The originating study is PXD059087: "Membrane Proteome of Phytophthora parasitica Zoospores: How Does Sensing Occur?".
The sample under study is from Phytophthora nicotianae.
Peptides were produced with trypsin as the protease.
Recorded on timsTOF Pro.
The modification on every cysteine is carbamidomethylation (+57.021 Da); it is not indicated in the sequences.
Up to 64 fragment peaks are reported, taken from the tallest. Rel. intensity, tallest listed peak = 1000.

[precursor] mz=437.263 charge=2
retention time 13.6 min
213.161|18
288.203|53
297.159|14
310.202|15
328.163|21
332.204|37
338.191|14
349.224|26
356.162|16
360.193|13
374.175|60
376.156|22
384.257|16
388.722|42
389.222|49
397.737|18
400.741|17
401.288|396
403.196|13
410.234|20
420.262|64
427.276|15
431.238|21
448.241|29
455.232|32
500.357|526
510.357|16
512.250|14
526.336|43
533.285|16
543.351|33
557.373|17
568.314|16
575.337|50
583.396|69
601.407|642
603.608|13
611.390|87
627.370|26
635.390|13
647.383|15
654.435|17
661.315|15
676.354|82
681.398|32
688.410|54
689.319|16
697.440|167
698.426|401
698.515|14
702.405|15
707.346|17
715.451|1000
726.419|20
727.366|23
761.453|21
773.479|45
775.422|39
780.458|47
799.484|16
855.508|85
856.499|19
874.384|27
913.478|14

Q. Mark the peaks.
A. 288.203 (y2+) | 401.288 (y3+) | 500.357 (y4+) | 601.407 (y5+) | 715.451 (y6+) | 384.257 (y3-NH3+) | 583.396 (y5-H2O+) | 697.440 (y6-H2O+) | 698.426 (y6-NH3+) | 349.224 (y6-H2O++) | 356.162 (b4-H2O+) | 455.232 (b5-H2O+) | 568.314 (b6-H2O+) | 681.398 (b7-H2O+) | 213.161 (internal-VL)

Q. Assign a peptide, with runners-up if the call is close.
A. {"GTNTVLLR": "firm"}

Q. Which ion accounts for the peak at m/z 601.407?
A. The ion y5+ gives the peak at m/z 601.407; it corresponds to the last 5 residues (TVLLR), charge 1+.

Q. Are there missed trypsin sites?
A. The peptide contains none.